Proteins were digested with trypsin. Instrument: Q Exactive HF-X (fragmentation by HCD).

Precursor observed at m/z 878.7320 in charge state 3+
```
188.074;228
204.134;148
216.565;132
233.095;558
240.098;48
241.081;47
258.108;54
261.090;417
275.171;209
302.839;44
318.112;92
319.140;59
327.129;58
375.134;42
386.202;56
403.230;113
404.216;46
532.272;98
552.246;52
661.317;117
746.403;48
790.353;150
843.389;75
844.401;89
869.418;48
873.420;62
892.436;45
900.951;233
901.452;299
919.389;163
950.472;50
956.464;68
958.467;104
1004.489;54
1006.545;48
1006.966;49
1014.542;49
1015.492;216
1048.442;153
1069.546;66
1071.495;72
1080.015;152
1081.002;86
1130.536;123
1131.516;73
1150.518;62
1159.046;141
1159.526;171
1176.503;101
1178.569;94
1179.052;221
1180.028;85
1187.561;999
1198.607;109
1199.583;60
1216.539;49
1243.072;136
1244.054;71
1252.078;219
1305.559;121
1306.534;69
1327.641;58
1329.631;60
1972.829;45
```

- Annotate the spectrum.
  204.134 y(2) +GK
275.171 y(3) +A
403.230 y(4) +Q
532.272 y(5) +E
661.317 y(6) +E
790.353 y(7) +E
919.389 y(8) +E
1048.442 y(9) +E
1176.503 y(10) +Q
1305.559 y(11) +E
844.401 y(14)++ +RIL
900.951 y(15)++ +L
958.467 y(16)++ +D
1015.492 y(17)++ +N
1080.015 y(18)++ +E
1130.536 y(19)++ +T
1159.046 y(20)++ +G
1187.561 y(21)++ +G
1252.078 y(22)++ +E
261.090 b(2) +ME
318.112 b(3) +G
375.134 b(4) +G
552.246 b(10)++
1329.631 b(12) +IL
386.202 y(4)-NH3
892.436 y(15)-NH3++
1006.966 y(17)-NH3++
1071.495 y(18)-NH3++
1150.518 y(20)-NH3++
1179.052 y(21)-NH3++
1243.072 y(22)-H2O++
233.095 a(2)
240.098 internal EQ-H2O
258.108 internal EQ
901.452 y(15)++ isotope

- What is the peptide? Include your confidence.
  MEGGTENDLRILEQEEEEEQAGK
Conf.: 99%

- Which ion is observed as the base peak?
  You are looking at y(21)++ at m/z 1187.561, which corresponds to the last 21 residues (GGTENDLRILEQEEEEEQAGK), charge 2+.